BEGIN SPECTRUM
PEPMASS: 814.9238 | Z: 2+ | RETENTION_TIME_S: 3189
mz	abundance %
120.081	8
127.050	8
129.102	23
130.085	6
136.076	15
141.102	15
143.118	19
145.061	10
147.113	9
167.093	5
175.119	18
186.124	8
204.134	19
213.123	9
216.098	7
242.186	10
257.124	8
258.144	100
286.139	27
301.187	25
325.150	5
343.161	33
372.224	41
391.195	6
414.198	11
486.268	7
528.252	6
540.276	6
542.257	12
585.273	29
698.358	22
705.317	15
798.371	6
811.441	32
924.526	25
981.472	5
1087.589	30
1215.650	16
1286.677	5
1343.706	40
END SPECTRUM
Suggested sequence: [+57.0215]-DIGAQYIIIGHSER
Estimated probability: 0.65
Close rivals: D[+57.0215]IGAQYIIIGHSER, probability 0.05
Matched peaks (first sequence): [(258.144, "a2"), (1343.706, "y12"), (343.161, "b3"), (811.441, "y7"), (1087.589, "y9"), (585.273, "y5"), (286.139, "b2"), (924.526, "y8"), (698.358, "y6"), (175.119, "y1"), (1215.650, "y10"), (136.076, "immonium Y"), (705.317, "b6"), (542.257, "b5"), (414.198, "b4"), (145.061, "a1"), (257.124, "GAQ internal"), (391.195, "y3"), (528.252, "y4"), (1286.677, "y11"), (325.150, "b3-H2O")]

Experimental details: Organism(s): Escherichia coli. The sample was digested using trypsin. Acquisition: HCD on Q Exactive.